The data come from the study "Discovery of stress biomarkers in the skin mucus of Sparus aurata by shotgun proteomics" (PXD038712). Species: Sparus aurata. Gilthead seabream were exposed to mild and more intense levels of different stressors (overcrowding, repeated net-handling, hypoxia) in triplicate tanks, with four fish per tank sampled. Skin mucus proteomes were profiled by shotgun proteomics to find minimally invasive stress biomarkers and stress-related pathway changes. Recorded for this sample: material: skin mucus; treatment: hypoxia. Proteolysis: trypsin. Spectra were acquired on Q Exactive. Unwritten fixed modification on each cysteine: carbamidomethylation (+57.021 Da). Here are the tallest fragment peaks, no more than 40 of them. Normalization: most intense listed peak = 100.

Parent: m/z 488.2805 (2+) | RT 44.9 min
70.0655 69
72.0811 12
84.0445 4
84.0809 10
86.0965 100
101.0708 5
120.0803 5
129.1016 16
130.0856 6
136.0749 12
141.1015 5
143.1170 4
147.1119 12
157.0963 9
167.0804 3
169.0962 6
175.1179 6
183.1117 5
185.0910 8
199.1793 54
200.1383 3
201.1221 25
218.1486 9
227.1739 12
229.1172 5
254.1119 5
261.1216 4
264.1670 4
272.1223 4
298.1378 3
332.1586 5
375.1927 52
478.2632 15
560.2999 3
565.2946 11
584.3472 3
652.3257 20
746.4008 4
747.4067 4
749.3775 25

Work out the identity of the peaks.
147.11 → y1 +K
218.15 → y2 +A
478.26 → y4 +PY
565.29 → y5 +S
652.33 → y6 +S
749.38 → y7 +P
375.19 → y7 2+
227.17 → b2 +LL
129.10 → y1-H2O
130.09 → y1-NH3
200.14 → y2-H2O
201.12 → y2-NH3
199.18 → a2
157.10 → int PS-CO
167.08 → int PS-H2O
185.09 → int PS
254.11 → int PSS-H2O
261.12 → int PY
272.12 → int PSS
332.16 → int PYA
70.07 → immonium P
84.08 → immonium K-NH3
86.10 → immonium L/I
136.07 → immonium Y

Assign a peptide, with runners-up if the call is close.
LLPSSPYAK, 0.99

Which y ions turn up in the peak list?
y1, y2, y4, y5, y6 and y7.

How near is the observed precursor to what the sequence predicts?
The calculated m/z equals 488.2791; accordingly, the error equals +2.8 ppm.